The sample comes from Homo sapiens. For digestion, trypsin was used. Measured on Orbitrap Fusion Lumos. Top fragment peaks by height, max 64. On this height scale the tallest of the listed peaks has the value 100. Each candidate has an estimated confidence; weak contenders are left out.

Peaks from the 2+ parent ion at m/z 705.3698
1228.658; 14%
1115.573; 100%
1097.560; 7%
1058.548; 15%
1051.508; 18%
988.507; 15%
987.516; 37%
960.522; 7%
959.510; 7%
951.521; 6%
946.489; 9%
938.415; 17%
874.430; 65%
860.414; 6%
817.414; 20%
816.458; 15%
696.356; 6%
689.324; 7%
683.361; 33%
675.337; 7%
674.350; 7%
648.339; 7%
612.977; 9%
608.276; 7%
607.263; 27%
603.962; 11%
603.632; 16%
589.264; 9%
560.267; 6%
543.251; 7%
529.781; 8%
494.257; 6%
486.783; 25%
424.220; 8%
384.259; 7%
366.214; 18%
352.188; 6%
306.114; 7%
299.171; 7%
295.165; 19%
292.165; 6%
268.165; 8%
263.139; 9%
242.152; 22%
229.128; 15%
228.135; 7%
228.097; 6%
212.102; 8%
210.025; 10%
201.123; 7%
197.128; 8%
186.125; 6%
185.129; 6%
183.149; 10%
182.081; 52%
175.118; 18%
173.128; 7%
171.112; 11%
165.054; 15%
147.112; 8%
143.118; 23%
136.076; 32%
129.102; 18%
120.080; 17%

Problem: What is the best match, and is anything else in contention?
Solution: {"KYEADPIGIAGLY": 0.99}

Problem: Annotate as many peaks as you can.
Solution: 1115.57 is b11; 874.43 is b8; 182.08 is y1; 987.52 is b9; 136.08 is immonium Y; 607.26 is b5; 143.12 is int IG-CO; 242.15 is int GIA; 817.41 is b7; 295.17 is y2; 1058.55 is b10; 1228.66 is b12; 171.11 is int IG; 589.26 is b5-H2O; 268.17 is int PIG; 529.78 is b10^2; 1097.56 is b11-H2O; 299.17 is int GIAG; 494.26 is b9^2; 696.36 is precursor-H2O^2; 292.17 is b2; 352.19 is y3; 185.13 is int IA

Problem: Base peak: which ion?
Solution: The signal at m/z 1115.573 is annotated b11: the first 11 residues (KYEADPIGIAG), charge 1+.

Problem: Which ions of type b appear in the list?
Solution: b2, b5, b7, b8, b9, b10, b11 and b12.